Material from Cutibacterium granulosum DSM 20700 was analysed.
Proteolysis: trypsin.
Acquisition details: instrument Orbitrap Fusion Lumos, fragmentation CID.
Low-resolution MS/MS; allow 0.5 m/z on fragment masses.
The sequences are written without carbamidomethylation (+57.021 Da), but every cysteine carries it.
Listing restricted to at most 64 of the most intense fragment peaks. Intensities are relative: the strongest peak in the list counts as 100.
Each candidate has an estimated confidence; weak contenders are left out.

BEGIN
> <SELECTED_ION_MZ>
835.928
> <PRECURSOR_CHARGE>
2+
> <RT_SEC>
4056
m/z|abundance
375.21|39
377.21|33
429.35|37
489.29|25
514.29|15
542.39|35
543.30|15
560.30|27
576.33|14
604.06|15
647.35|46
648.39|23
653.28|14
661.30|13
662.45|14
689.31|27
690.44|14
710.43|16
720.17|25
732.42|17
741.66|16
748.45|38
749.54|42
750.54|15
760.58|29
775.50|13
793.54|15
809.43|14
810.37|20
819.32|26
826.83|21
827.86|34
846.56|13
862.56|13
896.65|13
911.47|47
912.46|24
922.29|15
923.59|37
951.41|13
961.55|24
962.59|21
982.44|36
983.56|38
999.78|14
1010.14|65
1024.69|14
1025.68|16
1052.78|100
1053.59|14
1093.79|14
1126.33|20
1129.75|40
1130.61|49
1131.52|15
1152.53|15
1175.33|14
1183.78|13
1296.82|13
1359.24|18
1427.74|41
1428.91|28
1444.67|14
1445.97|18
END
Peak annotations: y8 911.47 | y6 647.35 | b13 1427.74 | y10 1129.75 | y3 375.21 | y7 748.45 | b8 923.59 | b4 429.35 | y9 982.44 | b5 542.39 | b7 760.58 | b13 iso1 1428.91 | b6 689.31 | y5 560.30 | y4 489.29 | y8 iso1 912.46 | y6 iso1 648.39 | p-H2O²⁺ 826.83 | a5 514.29 | b6 iso1 690.44 | b9 1024.69 | y13 1444.67 | b12 1296.82
Match: IISDIFAYTSANMPK (high)
Explained intensity: 42%
Cleavages seen: 11 of 14
Taxon: Cutibacterium granulosum
Measured neutral mass: 1669.841 Da
Order not shown by the fragments: S3-D4, P14-K15